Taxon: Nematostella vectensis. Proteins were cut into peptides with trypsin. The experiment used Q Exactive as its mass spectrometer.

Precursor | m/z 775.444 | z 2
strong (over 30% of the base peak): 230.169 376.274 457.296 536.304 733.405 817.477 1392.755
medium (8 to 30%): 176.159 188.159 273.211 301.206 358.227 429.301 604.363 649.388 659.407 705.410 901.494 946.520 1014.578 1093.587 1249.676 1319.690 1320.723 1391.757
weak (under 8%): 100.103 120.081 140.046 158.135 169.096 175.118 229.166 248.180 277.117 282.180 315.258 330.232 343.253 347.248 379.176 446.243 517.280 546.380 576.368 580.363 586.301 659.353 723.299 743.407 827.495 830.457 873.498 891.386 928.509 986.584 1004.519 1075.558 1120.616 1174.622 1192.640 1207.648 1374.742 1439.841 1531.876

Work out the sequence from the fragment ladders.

The 2+ precursor at m/z 775.444 corresponds to a neutral mass of 1548.873 Da.

Beginning at water plus a proton (19.018), read the y ions from the C-terminus:
y1 376.274: +357.256 = K(+229.16)
y2 536.304: +160.030 = C(+57.02)
y3 649.388: +113.084 = L/I
y5 817.477: +168.089 = a gap (could be A + P, in either order)
y6 946.520: +129.043 = E
y7 1093.587: +147.067 = F
y ion 1249.676: +156.089 = a gap (could be R, or G + V, in either order)
Difference between MH+ and the last y ion: 300.20 = A with the terminal +229.16

b ladder, read from the N-terminal end, beginning with a proton (1.007):
b1 301.206: +300.199 = A with the terminal +229.16
b2 358.227: +57.021 = G
b3 457.296: +99.069 = V
b4 604.363: +147.067 = F
b5 733.405: +129.042 = E
b6 830.457: +97.052 = P
b7 901.494: +71.037 = A
b8 1014.578: +113.084 = L/I
End of the b ladder to MH+ - H2O: 517.29 = a gap (could be C(+57.02) + K(+229.16), in either order)

The spectrum matches [TMT6plex]-AGVFEPAIC[Carbamidomethyl]K[TMT6plex], whose calculated mass is 1548.874 Da. Note that the steps do not separate L from I.

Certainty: near certain
Annotated peaks: 376.274 y1, 536.304 y2, 649.388 y3, 817.477 y5, 946.520 y6, 1093.587 y7, 1249.676 y9, 301.206 b1, 358.227 b2, 457.296 b3, 604.363 b4, 733.405 b5, 830.457 b6, 901.494 b7, 1014.578 b8, 928.509 y6-H2O, 273.211 a1, 330.232 a2, 429.301 a3, 576.368 a4, 705.410 a5, 873.498 a7, 986.584 a8, 169.096 int(PA), 277.117 int(FE), 282.180 int(PAI), 120.081 imm F, 230.169 intact tag